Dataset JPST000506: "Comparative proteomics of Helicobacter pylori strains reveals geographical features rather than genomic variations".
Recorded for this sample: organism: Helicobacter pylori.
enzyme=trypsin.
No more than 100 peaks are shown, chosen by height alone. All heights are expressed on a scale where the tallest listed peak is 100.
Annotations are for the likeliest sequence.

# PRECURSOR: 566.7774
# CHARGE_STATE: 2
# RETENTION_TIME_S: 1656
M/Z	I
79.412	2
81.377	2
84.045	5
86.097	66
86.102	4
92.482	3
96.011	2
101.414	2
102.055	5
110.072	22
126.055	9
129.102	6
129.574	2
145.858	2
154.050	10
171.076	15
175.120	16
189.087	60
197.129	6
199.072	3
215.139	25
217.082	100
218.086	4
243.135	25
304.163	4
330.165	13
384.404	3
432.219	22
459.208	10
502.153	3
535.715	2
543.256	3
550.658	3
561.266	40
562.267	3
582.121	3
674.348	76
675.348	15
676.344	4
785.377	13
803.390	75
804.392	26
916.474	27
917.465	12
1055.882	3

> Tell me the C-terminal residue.
Residue: arginine (R).

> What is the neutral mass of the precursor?
1131.540 Da = 2 × (m/z − 1.00728).

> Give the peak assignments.
ion	m/z
y1 +R	175.120
y2 +E	304.163
y3 +Q	432.219
y4 +E	561.266
y5 +L	674.348
y6 +E	803.390
y7 +I	916.474
b2 +SE	217.082
b3 +I	330.165
b4 +E	459.208
y4-18	543.256
y6-18	785.377
b2-18	199.072
a2	189.087
internal EI-28	215.139
internal EI	243.135
imm E-18	84.045
imm L/I	86.097
imm E	102.055
b2+i	218.086
y4+i	562.267
y5+i	675.348
y6+i	804.392

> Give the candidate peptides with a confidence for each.
SEIELEQER (99%)

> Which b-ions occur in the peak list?
b2, b3 and b4.

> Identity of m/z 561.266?
The signal at m/z 561.266 corresponds to y4, namely the last 4 residues (EQER), charge 1+.